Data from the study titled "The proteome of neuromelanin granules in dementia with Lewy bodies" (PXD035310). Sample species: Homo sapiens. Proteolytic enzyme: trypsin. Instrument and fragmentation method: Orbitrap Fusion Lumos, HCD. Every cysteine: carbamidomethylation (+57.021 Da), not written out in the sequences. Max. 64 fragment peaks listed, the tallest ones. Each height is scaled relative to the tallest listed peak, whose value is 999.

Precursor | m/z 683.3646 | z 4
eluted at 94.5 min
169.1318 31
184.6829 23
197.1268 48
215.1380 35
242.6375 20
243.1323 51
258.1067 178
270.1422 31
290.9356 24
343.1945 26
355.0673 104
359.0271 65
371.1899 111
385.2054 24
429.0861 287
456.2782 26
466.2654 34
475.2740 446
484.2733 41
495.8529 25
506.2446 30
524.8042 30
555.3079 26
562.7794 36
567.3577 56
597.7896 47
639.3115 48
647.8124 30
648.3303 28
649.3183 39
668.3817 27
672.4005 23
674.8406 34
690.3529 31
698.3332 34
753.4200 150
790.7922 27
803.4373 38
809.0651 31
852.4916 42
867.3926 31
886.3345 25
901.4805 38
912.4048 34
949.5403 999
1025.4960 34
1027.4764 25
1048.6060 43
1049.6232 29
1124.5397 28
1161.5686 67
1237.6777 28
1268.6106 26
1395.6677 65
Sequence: GAEILADTFKDYAVSTVPVADGLHLK
Confidence: 0.90
Other possibilities: none close
Chemical formula: C124H196N30O39
Calculated monoisotopic mass: 2729.4276 Da
Mass error: +0.6 ppm
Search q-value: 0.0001
Protein: N(G),N(G)-dimethylarginine dimethylaminohydrolase 1 (DDAH1, O94760)
Protein positions: 150-175
Order taken from the database: G1-E3, D7-D11, Y12-A13, V14-T16, A20-D21, G22-K26
Peak assignments:
949.5403	y_9
475.2740	y_9++
258.1067	b_3
753.4200	y_7
371.1899	b_4
1161.5686	b_11
1395.6677	b_13
567.3577	y_5
243.1323	int. EI
197.1268	int. VP
1048.6060	y_10
852.4916	y_8
484.2733	b_5
215.1380	int. EI-CO
466.2654	b_5-H2O
698.3332	b_13++
169.1318	int. VP-CO
524.8042	y_10++
668.3817	y_13++
343.1945	a_4
555.3079	b_6
456.2782	a_5
385.2054	int. STVP